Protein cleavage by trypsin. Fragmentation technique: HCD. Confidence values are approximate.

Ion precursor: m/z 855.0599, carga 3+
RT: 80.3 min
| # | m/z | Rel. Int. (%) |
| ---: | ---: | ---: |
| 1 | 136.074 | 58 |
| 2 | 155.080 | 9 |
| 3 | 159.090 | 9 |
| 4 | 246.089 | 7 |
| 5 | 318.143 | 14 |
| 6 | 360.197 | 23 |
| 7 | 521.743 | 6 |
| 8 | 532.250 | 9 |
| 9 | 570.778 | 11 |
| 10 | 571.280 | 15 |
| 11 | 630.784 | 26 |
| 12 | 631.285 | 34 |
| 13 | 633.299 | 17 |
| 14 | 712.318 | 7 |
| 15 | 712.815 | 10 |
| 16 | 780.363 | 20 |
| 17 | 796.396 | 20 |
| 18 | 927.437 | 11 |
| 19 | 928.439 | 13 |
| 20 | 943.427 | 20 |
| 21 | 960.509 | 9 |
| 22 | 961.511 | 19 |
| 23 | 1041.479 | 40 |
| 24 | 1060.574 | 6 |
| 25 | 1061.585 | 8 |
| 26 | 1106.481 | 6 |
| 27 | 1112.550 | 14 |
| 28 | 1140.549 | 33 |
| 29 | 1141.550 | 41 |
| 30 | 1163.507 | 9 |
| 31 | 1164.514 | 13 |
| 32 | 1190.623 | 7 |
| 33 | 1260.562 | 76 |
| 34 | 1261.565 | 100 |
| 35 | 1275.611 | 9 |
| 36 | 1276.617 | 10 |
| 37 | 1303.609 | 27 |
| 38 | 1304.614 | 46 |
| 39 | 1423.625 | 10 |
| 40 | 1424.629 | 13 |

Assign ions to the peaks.
360.197	y4
532.250	y6 +GD
633.299	y7 +T
780.363	y8 +F
943.427	y9 +Y
1106.481	y10 +Y
1163.507	y11 +G
1260.562	y12 +P
630.784	y12^2
1423.625	y13 +Y
712.318	y13^2
796.396	b6
927.437	b7 +M
1041.479	b8 +N
1140.549	b9 +V
570.778	b9^2
1303.609	b10 +Y
1112.550	a9
1275.611	a10
155.080	internal-PG
246.089	internal-MN
318.143	internal-YPG
136.074	imm. Y
571.280	b9^2 iso1
631.285	y12^2 iso1
712.815	y13^2 iso1
928.439	b7 iso1
1141.550	b9 iso1
1261.565	y12 iso1
1276.617	a10 iso1
1424.629	y13 iso1

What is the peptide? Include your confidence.
RFLDTYMNVYPGYYFTGDGAGR
Confidence: firm, 99%